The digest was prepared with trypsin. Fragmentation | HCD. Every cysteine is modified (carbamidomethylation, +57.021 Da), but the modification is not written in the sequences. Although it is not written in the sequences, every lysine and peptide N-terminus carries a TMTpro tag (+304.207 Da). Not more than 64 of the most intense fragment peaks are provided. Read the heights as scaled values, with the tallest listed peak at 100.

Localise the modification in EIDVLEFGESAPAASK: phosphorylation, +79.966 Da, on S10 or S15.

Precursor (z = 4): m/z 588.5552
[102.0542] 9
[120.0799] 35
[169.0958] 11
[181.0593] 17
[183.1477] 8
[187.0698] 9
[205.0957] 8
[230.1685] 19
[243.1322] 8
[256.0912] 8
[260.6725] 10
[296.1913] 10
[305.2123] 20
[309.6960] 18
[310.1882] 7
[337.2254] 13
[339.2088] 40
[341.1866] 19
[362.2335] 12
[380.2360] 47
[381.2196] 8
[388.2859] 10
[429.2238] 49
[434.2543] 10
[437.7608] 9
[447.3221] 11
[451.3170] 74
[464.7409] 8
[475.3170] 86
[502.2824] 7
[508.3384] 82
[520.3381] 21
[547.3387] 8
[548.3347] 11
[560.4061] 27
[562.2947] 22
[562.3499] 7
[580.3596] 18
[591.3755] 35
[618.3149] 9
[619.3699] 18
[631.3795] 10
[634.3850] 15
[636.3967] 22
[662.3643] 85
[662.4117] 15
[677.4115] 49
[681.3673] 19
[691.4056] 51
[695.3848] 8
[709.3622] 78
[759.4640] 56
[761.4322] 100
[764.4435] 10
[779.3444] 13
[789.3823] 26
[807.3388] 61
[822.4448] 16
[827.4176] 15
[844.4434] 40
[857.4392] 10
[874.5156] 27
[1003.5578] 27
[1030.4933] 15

The ion evidence from y5(2+) at 429.2238, y2 at 618.3149 and y5 at 857.4392 matches a modified S15 and not a modification on S10. The modification is on S15: EIDVLEFGESAPAAS[+79.9663]K.

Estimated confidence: near certain, 99%
Labelled peaks: 102.0542 imm. E | 120.0799 imm. F | 260.6725 y2-H3PO4(2+) | 296.1913 y3-H3PO4(2+) | 305.2123 tag ion | 380.2360 y5-H3PO4(2+) | 429.2238 y5(2+) | 434.2543 b1 | 451.3170 y1 | 464.7409 y6(2+) | 520.3381 y2-H3PO4 | 547.3387 b2 | 591.3755 y3-H3PO4 | 618.3149 y2 | 662.3643 b3 | 662.4117 y4-H3PO4 | 759.4640 y5-H3PO4 | 761.4322 b4 | 857.4392 y5 | 874.5156 b5 | 1003.5578 b6